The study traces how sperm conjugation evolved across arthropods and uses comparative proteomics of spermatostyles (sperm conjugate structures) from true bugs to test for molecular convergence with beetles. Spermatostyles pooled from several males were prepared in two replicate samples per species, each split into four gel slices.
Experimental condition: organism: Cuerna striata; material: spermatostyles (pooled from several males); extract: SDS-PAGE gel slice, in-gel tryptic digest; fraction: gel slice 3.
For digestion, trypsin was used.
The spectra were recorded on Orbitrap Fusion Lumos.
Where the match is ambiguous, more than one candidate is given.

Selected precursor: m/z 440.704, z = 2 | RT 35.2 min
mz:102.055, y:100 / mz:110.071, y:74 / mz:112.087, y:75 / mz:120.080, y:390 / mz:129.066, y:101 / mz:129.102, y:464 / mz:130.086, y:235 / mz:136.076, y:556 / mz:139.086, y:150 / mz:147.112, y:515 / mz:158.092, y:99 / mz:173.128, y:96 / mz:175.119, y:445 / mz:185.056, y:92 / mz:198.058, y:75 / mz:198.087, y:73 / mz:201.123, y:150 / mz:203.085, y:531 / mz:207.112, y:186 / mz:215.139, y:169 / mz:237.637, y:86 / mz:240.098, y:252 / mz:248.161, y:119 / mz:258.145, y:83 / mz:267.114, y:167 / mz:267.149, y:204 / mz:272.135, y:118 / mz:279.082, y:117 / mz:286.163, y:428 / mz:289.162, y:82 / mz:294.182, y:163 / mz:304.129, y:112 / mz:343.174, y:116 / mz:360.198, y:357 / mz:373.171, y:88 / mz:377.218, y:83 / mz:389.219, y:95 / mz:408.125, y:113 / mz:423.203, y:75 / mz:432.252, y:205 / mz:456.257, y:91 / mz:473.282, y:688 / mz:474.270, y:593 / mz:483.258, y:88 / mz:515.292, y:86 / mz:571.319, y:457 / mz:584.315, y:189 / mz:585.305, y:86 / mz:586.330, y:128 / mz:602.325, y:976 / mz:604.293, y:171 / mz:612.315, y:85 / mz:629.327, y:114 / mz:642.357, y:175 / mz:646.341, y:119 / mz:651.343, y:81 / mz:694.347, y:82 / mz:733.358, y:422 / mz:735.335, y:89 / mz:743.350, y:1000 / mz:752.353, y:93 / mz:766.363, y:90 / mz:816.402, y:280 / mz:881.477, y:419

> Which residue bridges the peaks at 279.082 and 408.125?
The interval measures 129.043 and matches glutamate (E), residue mass 129.043.

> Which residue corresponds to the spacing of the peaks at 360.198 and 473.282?
A difference of 113.084 is observed; it matches leucine or isoleucine (L/I), residue mass 113.084.

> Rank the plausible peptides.
M(ox)MEIANR
Match probability: 0.95
Other possibilities: n/a

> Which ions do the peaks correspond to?
y1 175.119 | y2 289.162 | y3 360.198 | y4 473.282 | y5 602.325 | y6 733.358 | b2 279.082 | b3 408.125 | y1-NH3 158.092 | y2-NH3 272.135 | y3-NH3 343.174 | y4-NH3 456.257 | y5-H2O 584.315 | Imm-E 102.055 | Imm-R-NH3 112.087

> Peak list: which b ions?
b2 and b3.

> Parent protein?
Uncharacterized protein (g.14412, A0A1B6EI83, Cuerna arida), residues 14 to 20.

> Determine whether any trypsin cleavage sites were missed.
It has none.